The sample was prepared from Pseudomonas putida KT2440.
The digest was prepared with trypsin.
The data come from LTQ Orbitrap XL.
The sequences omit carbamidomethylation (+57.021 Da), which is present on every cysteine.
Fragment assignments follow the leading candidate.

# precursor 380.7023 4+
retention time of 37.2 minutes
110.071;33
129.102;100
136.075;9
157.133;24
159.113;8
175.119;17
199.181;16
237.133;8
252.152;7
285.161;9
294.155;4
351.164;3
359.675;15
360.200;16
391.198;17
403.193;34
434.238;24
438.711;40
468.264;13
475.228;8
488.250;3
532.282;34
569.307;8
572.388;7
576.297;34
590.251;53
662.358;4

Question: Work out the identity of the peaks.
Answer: 175.119: y1 +R; 360.200: y3 +QG; 475.228: y4 +D; 590.251: y5 +D; 359.675: y6^2 +K; 403.193: y7^2 +S; 438.711: y8^2 +A; 434.238: b4; 351.164: y6-NH3^2; 136.075: imm(Y)

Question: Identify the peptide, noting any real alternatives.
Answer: AKAYPLASKDDQGR 0.99

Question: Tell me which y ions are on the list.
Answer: y1, y3, y4, y5, y6, y7 and y8.

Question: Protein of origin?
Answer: Inosine-5'-monophosphate dehydrogenase (guaB, Q88P22), residues 203 to 216.

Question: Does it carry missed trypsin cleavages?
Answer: 2 missed: after K2 and K9.

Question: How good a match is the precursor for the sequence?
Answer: The expected m/z is 380.7020, making the error +0.7 ppm.